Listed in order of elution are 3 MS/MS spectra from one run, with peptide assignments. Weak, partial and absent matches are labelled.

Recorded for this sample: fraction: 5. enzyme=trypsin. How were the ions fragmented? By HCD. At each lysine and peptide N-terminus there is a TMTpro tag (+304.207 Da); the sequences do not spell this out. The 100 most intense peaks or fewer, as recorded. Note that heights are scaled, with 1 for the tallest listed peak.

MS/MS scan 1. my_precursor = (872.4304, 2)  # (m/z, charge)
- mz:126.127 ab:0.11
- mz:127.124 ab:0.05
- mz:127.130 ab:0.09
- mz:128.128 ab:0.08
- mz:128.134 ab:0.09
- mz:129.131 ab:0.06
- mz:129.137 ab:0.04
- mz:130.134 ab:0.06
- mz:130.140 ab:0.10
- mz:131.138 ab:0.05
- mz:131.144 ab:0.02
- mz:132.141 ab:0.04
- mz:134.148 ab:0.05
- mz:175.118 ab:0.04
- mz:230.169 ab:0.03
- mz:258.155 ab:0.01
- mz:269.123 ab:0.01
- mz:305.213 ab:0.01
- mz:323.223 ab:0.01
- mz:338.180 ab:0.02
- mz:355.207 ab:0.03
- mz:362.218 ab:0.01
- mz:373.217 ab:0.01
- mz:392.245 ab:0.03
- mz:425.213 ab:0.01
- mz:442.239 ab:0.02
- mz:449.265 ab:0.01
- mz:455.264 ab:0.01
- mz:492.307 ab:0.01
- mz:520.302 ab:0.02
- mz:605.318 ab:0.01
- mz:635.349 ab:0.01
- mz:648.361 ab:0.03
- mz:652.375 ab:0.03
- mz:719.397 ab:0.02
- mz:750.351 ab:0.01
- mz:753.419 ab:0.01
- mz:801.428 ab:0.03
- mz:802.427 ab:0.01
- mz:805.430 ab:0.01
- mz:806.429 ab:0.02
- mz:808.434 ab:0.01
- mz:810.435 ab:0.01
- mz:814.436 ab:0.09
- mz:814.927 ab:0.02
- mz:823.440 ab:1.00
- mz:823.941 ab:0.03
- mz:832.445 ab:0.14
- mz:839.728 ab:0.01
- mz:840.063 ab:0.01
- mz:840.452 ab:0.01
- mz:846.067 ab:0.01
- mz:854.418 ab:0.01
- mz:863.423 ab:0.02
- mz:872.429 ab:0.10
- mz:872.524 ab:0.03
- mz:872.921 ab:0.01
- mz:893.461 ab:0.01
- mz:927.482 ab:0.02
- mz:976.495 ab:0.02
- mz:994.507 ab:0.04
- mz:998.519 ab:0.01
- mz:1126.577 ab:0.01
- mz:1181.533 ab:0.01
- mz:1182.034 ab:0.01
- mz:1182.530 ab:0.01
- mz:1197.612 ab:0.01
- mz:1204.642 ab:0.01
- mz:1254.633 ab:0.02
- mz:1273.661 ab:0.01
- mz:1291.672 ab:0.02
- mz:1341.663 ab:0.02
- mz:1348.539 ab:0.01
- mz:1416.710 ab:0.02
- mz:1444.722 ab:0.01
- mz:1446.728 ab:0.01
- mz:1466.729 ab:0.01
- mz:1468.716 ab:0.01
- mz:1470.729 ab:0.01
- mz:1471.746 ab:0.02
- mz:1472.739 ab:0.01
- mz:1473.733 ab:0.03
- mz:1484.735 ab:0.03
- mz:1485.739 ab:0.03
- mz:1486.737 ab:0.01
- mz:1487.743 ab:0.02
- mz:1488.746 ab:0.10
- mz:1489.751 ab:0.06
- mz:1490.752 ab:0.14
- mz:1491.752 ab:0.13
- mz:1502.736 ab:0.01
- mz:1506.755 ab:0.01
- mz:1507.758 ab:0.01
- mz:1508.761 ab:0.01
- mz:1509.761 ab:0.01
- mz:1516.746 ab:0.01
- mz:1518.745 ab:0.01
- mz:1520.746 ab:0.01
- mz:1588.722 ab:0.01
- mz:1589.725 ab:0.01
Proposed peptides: {"SGAQASSTPLSPT(ph)R": 0.75, "SGAQASSTPLS(ph)PTR": 0.25}
These differ only in where the modification sits.
Matched peaks for the first candidate:
175.118,y1 +R
750.351,y6
392.245,b1 +S
449.265,b2 +G
520.302,b3 +A
648.361,b4 +Q
719.397,b5 +A
806.429,b6 +S
893.461,b7 +S
994.507,b8 +T
1204.642,b10 +PL
1291.672,b11 +S
258.155,y2-H3PO4
355.207,y3-H3PO4
442.239,y4-H3PO4
652.375,y6-H3PO4
753.419,y7-H3PO4
840.452,y8-H3PO4
927.482,y9-H3PO4
998.519,y10-H3PO4
1126.577,y11-H3PO4
1197.612,y12-H3PO4
1254.633,y13-H3PO4
976.495,b8-H2O
1273.661,b11-H2O
492.307,a3
823.440,parent-H3PO4++
863.423,parent-H2O++
872.429,parent++
305.213,intact tag
126.127,tag reporter
127.124,tag reporter
127.130,tag reporter
128.128,tag reporter
128.134,tag reporter
129.131,tag reporter
129.137,tag reporter
130.134,tag reporter
130.140,tag reporter
131.138,tag reporter
131.144,tag reporter
132.141,tag reporter
134.148,tag reporter
823.941,parent-H3PO4++ iso1

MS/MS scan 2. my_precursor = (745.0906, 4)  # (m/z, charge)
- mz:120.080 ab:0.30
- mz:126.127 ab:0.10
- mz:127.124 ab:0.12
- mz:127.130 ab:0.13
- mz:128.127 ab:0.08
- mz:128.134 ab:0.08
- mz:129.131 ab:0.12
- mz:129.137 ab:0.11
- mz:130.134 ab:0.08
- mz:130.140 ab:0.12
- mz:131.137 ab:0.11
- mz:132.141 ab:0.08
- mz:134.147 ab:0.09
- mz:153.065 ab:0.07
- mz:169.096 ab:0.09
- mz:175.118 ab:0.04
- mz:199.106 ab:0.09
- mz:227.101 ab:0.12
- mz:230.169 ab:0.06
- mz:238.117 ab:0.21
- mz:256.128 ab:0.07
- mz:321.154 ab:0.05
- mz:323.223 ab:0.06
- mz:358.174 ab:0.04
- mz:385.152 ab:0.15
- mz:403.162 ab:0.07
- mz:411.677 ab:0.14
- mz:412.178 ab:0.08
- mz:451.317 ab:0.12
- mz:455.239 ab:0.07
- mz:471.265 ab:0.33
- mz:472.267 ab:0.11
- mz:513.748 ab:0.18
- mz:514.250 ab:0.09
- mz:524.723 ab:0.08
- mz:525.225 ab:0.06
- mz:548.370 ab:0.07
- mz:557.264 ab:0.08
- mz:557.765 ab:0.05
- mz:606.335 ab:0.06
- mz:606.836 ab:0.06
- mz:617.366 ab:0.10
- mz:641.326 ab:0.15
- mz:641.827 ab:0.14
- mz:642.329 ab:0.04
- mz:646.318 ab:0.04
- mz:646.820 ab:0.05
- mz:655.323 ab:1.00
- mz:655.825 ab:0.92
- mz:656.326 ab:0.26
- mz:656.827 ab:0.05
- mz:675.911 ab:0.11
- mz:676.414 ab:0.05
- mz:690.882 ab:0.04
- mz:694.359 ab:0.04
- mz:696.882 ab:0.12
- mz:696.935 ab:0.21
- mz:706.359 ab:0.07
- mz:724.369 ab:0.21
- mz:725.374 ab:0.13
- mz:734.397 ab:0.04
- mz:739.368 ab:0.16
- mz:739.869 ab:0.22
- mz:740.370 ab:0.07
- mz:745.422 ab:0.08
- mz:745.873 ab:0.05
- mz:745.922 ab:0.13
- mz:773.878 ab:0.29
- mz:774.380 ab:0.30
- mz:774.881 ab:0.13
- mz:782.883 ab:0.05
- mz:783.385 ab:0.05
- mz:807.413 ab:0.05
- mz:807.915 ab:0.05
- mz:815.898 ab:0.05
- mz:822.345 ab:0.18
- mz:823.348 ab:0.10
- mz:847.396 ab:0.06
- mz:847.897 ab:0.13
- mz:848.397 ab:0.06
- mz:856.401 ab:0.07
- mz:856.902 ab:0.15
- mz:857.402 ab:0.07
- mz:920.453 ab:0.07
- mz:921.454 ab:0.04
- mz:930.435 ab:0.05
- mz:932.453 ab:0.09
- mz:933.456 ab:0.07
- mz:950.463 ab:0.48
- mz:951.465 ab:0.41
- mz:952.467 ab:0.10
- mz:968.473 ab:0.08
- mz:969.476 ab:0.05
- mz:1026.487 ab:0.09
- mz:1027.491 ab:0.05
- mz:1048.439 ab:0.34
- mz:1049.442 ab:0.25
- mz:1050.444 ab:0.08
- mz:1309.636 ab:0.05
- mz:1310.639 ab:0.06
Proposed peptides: {"SRS(ph)PVDSPVPASM(ox)FAPEPSS(ph)PGAAR": 0.85, "S(ph)RSPVDSPVPASM(ox)FAPEPSS(ph)PGAAR": 0.10}
These differ only in where the modification sits.
Elemental formula: C115[13C]7H196N32[15N]2O46P2S
Matched peaks for the first candidate:
175.118,y1 +R
471.265,y5
822.345,y8 +PSS(ph)
411.677,y8++
1048.439,y10 +PE
524.723,y10++
358.174,b3++ +SRS(ph)
1026.487,b6 +PVD
513.748,b6++
557.264,b7++ +S
1309.636,b9 +PV
655.323,b9++
739.368,b11++ +PA
782.883,b12++ +S
856.401,b13++ +M(ox)
724.369,y8-H3PO4
403.162,y8-NH3++
950.463,y10-H3PO4
617.366,b3-H3PO4
606.335,b9-H3PO4++
646.318,b9-H2O++
773.878,b12-H2O++
807.413,b13-H3PO4++
847.396,b13-H2O++
169.096,int(PA)
199.106,int(PE-CO)
227.101,int(PE)
238.117,int(PAS-H2O)
256.128,int(PAS)
120.080,F immonium
126.127,tag reporter
127.124,tag reporter
127.130,tag reporter
128.127,tag reporter
128.134,tag reporter
129.131,tag reporter
129.137,tag reporter
130.134,tag reporter
130.140,tag reporter
131.137,tag reporter
132.141,tag reporter
134.147,tag reporter
412.178,y8++ iso1
472.267,y5 iso1
514.250,b6++ iso1
525.225,y10++ iso1
557.765,b7++ iso1
606.836,b9-H3PO4++ iso1
646.820,b9-H2O++ iso1
655.825,b9++ iso1
656.326,b9++ iso2
656.827,b9++ iso3
725.374,y8-H3PO4 iso1
739.869,b11++ iso1
740.370,b11++ iso2
774.380,b12-H2O++ iso1
774.881,b12-H2O++ iso2
783.385,b12++ iso1
807.915,b13-H3PO4++ iso1
823.348,y8 iso1
951.465,y10-H3PO4 iso1
952.467,y10-H3PO4 iso2
1027.491,b6 iso1
1049.442,y10 iso1
1050.444,y10 iso2
1310.639,b9 iso1

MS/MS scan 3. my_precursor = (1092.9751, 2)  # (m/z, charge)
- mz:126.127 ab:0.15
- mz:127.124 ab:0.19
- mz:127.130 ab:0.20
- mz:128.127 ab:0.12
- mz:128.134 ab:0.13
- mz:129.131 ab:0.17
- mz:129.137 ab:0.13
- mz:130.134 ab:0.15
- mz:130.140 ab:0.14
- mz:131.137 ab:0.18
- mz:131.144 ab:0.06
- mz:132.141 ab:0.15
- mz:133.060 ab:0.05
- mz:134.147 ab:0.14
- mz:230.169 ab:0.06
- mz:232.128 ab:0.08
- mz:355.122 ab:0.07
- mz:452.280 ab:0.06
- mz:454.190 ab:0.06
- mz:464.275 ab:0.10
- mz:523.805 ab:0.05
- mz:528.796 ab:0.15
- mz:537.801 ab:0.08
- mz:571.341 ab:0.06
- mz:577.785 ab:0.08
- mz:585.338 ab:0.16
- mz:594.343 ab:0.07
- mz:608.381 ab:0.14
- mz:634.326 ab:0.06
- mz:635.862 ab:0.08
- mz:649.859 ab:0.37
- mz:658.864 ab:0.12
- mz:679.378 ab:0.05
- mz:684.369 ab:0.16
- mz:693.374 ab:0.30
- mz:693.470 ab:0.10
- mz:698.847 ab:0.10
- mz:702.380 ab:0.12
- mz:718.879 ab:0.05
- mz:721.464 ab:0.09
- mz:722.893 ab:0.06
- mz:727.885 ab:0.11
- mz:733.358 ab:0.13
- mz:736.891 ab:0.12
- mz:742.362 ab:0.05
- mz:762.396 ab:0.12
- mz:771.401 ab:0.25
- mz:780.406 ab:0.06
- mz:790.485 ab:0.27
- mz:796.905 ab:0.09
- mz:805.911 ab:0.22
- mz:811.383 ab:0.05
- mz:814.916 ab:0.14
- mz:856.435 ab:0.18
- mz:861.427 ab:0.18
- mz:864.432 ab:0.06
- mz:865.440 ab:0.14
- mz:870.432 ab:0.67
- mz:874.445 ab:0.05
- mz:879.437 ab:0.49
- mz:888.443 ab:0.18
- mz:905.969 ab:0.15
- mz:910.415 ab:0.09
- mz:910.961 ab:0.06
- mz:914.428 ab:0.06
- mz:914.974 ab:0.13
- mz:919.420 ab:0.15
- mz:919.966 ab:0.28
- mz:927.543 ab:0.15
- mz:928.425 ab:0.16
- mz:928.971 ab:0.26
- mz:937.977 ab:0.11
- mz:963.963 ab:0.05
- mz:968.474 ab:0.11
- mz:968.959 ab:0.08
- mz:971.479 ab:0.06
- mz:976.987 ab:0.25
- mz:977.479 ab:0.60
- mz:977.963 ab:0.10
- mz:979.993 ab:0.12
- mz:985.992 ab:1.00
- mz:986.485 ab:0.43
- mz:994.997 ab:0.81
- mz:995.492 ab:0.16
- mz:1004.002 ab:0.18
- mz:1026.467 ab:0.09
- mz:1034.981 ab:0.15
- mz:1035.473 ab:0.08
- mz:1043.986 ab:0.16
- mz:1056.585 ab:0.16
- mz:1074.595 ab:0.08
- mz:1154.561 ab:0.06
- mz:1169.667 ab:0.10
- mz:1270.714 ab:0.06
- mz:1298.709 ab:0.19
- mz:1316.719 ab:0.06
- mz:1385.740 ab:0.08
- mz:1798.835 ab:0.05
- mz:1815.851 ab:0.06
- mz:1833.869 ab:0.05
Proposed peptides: {"FRIS(ph)HELESSSS(ph)EVN": 0.90, "FRIS(ph)HELESSS(ph)SEVN": 0.05}
These differ only in where the modification sits.
Elemental formula: C80[13C]7H140N22[15N]2O37P2
Matched peaks for the first candidate:
232.128,y2 +VN
452.280,b1 +F
608.381,b2 +R
721.464,b3 +I
1154.561,b6 +S(ph)HE
634.326,b7++ +L
698.847,b8++ +E
742.362,b9++ +S
790.485,b4-H3PO4
927.543,b5-H3PO4
1056.585,b6-H3PO4
1169.667,b7-H3PO4
585.338,b7-H3PO4++
1298.709,b8-H3PO4
649.859,b8-H3PO4++
1385.740,b9-H3PO4
693.374,b9-H3PO4++
733.358,b9-H2O++
736.891,b10-H3PO4++
780.406,b11-H3PO4++
928.425,b13-H3PO4++
977.963,b14-H3PO4++
693.470,a3
1043.986,parent-H3PO4++
126.127,tag reporter
127.124,tag reporter
127.130,tag reporter
128.127,tag reporter
128.134,tag reporter
129.131,tag reporter
129.137,tag reporter
130.134,tag reporter
130.140,tag reporter
131.137,tag reporter
131.144,tag reporter
132.141,tag reporter
134.147,tag reporter